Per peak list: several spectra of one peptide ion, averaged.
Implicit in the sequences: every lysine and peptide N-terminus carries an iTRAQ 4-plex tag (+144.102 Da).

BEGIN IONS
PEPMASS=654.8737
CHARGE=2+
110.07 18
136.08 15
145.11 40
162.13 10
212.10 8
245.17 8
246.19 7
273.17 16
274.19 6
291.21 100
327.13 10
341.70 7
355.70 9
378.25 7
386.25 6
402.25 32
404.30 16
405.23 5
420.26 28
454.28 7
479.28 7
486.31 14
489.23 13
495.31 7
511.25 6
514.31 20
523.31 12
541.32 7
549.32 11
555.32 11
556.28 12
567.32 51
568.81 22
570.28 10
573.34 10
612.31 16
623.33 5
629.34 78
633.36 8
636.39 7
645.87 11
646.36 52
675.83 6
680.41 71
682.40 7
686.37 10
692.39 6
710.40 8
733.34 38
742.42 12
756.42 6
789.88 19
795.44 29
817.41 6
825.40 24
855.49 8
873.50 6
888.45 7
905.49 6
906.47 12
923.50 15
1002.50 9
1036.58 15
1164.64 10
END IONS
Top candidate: QLQDLFEK
How sure: 0.99
PTMs: only the fixed ones; Elemental formula: C54[13C]6H97N13[15N]2O17; Theoretical neutral mass: 1307.7329 Da; Intensity explained: 59%; Backbone bonds with an ion: 7 of 7; Protein: Uncharacterized protein PF3D7_1225600 (PF3D7_1225600, Q8I5G1); Location: 559-566; Organism: Plasmodium falciparum; Stretches of unproven order: none
Ion assignments:
ion	m/z
cleaved tag	145.11
a_1	245.17
b_1	273.17
y_1-NH3	274.19
y_1	291.21
b_2	386.25
y_2-H2O	402.25
y_2	420.26
b_3	514.31
y_3-H2O	549.32
y_3	567.32
b_4-NH3	612.31
b_4	629.34
prec-H2O++	645.87
prec-NH3++	646.36
y_4	680.41
b_5	742.42
y_5	795.44
y_6-H2O	905.49
y_6-NH3	906.47
y_6	923.50
y_7	1036.58

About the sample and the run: This sample is of Plasmodium falciparum origin. MS2 fragmentation method: HCD.